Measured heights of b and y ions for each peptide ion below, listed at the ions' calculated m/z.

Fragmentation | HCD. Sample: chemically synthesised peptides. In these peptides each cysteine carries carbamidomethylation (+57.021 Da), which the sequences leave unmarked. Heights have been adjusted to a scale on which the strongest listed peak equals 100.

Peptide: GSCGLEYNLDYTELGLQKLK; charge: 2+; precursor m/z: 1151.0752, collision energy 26
260.1969 24 <y2>
305.0914 5 <b3>
362.1129 7 <b4>
388.2918 31 <y3>
475.1969 31 <b5>
516.3504 35 <y4>
604.2396 52 <b6>
629.4344 15 <y5>
686.4559 87 <y6>
767.3029 52 <b7>
799.5400 41 <y7>
849.4590 29 <y14(2+)>
881.3458 23 <b8>
913.9803 53 <y15(2+)>
928.5826 30 <y8>
970.5224 20 <y16(2+)>
994.4299 41 <b9>
999.0331 62 <y17(2+)>
1029.6302 49 <y9>
1078.0225 28 <b19(2+)>
1079.0485 70 <y18(2+)>
1109.4568 61 <b10>
1122.5645 20 <y19(2+)>
1192.6936 100 <y10>
1272.5201 16 <b11>
1307.7206 93 <y11>
1420.8046 48 <y12>
1534.8475 57 <y13>
1697.9109 38 <y14>
1826.9535 8 <y15>

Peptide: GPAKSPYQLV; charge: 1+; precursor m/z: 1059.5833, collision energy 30
118.0863 7 <y1>
155.0815 10 <b2>
226.1186 18 <b3>
354.2136 71 <b4>
359.2289 11 <y3>
441.2456 100 <b5>
619.3450 69 <y5>
701.3617 26 <b7>
706.3770 33 <y6>
829.4203 44 <b8>
834.4720 35 <y7>
942.5043 67 <b9>

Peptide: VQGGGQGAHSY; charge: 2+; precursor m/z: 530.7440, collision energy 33
182.0812 2 <y1>
228.1343 32 <b2>
269.1132 5 <y2>
285.1557 4 <b3>
331.6483 1 <y6(2+)>
406.1721 26 <y3>
477.2092 5 <y4>
481.2097 6 <y10(2+)>
534.2307 18 <y5>
662.2892 2 <y6>
719.3107 6 <y7>
776.3322 10 <y8>
833.3536 100 <y9>
961.4122 3 <y10>

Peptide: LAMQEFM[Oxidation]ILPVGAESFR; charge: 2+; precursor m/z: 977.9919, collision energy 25
175.1190 3 <y1>
185.1284 2 <b2>
316.1689 2 <b3>
322.1874 1 <y2>
409.2194 4 <y3>
444.2275 5 <b4>
538.2620 5 <y4>
573.2701 8 <b5>
609.2991 2 <y5>
618.3263 1 <y11(2+)>
666.3206 16 <y6>
720.3385 4 <b6>
765.3890 2 <y7>
820.4111 3 <y14(2+)>
862.4418 100 <y8>
867.3739 10 <b7>
885.9313 4 <y15(2+)>
975.5258 33 <y9>
980.4580 17 <b8>
1088.6099 13 <y10>
1093.5420 14 <b9>
1235.6453 12 <y11>
1289.6632 2 <b11>
1382.7137 12 <y12>
1511.7562 7 <y13>
1639.8148 1 <y14>

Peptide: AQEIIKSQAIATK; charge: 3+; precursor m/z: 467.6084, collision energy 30
147.1128 20 <y1>
200.1030 76 <b2>
248.1605 30 <y2>
319.1976 30 <y3>
329.1456 19 <b3>
423.7558 40 <y8(2+)>
432.2816 10 <y4>
442.2296 6 <b4>
480.2979 44 <y9(2+)>
485.2718 3 <b9(2+)>
503.3188 14 <y5>
536.8398 30 <y10(2+)>
577.3324 3 <b11(2+)>
601.3611 100 <y11(2+)>
631.3774 9 <y6>
718.4094 59 <y7>
770.4407 10 <b7>
846.5043 37 <y8>
959.5884 15 <y9>

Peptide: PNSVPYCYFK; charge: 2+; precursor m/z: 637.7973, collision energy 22
147.1128 2 <y1>
212.1030 18 <b2>
294.1812 2 <y2>
299.1350 15 <b3>
398.2034 29 <b4>
439.1993 2 <y6(2+)>
457.2445 1 <y3>
617.2752 2 <y4>
780.3385 2 <y5>
877.3913 100 <y6>
976.4597 8 <y7>
1063.4917 27 <y8>
1128.4819 2 <b9>
1177.5347 11 <y9>

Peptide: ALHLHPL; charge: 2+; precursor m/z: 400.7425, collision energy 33
185.1284 5 <b2>
229.1547 100 <y2>
308.6819 27 <y5(2+)>
322.1874 46 <b3>
365.2239 4 <y6(2+)>
366.2136 12 <y3>
435.2714 13 <b4>
479.2976 4 <y4>
572.3303 7 <b5>
616.3566 9 <y5>

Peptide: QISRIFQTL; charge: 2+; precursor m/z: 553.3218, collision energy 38
132.1019 65 <y1>
233.1496 65 <y2>
242.1499 7 <b2>
243.1452 2 <b4(2+)>
329.1819 1 <b3>
361.2082 3 <y3>
485.2831 26 <b4>
487.7745 8 <b8(2+)>
598.3671 14 <b5>
745.4355 49 <b6>
777.4617 4 <y6>
864.4938 100 <y7>
873.4941 33 <b7>
974.5418 5 <b8>
977.5778 11 <y8>

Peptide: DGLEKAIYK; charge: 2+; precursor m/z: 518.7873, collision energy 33
147.1128 100 <y1>
173.0557 9 <b2>
286.1397 21 <b3>
310.1761 80 <y2>
376.2211 6 <y6(2+)>
415.1823 15 <b4>
423.2602 16 <y3>
432.7631 27 <y7(2+)>
461.2738 84 <y8(2+)>
494.2973 36 <y4>
543.2773 14 <b5>
614.3144 66 <b6>
622.3923 51 <y5>
727.3985 52 <b7>
751.4349 80 <y6>
864.5189 12 <y7>
890.4618 14 <b8>
921.5404 5 <y8>